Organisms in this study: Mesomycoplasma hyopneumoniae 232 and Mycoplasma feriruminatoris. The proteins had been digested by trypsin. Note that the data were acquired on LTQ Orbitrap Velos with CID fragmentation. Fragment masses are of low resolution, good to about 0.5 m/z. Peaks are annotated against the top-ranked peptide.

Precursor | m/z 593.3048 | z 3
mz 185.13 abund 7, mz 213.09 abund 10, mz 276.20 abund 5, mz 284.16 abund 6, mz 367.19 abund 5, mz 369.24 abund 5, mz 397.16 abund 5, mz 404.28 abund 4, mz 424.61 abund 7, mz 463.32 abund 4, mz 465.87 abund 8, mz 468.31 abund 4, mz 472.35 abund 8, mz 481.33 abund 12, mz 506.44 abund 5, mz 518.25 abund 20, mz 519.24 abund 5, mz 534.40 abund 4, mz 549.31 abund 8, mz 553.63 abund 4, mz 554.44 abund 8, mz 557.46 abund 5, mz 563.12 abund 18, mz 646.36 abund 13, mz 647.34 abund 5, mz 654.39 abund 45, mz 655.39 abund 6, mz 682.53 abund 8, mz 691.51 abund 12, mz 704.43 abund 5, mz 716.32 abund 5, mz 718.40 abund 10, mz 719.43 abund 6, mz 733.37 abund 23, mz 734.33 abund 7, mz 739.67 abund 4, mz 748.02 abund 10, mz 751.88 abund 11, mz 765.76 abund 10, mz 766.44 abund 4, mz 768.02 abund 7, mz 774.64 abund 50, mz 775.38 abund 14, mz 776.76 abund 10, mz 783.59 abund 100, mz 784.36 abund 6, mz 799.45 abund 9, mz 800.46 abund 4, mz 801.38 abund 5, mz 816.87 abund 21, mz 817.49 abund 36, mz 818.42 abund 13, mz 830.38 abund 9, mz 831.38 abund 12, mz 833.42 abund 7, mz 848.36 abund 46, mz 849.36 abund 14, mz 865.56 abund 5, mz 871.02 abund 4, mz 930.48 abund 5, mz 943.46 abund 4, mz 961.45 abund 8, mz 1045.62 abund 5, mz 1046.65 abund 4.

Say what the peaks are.
y2 +EK at 276.20; y3 +Q at 404.28; y4 +N at 518.25; y5 +Q at 646.36; y6 +S at 733.37; y6++ at 367.19; y7 +D at 848.36; y8 +L at 961.45; y8++ at 481.33; y9++ +Y at 563.12; y12++ +ADA at 691.51; y13++ +I at 748.02; y14++ +A at 783.59; b2 +VI at 213.09; b3 +A at 284.16; b5 +IA at 468.31; b7 +DA at 654.39; b8 +Y at 817.49; b9 +L at 930.48; b9++ at 465.87; b10 +D at 1045.62; b14++ at 751.88; b15++ +E at 816.87; y6-NH3 at 716.32; y7-H2O at 830.38; y8-H2O at 943.46; b8-H2O at 799.45; a2 at 185.13; y4 isotope at 519.24; y5 isotope at 647.34; b7 isotope at 655.39; y6 isotope at 734.33; b8-H2O isotope at 800.46; b8 isotope at 818.42; y7 isotope at 849.36; b10 isotope at 1046.65

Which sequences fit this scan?
VIAIADAYLDSQNQEK
Certainty: 0.99

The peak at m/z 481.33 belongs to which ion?
Peak at m/z 481.33, assigned y8++: the last 8 residues (LDSQNQEK), charge 2+.

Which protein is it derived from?
Inositol 2-dehydrogenase (mhp150, Q601Q1, Mesomycoplasma hyopneumoniae), residues 30 to 45.

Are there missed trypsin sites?
No missed sites.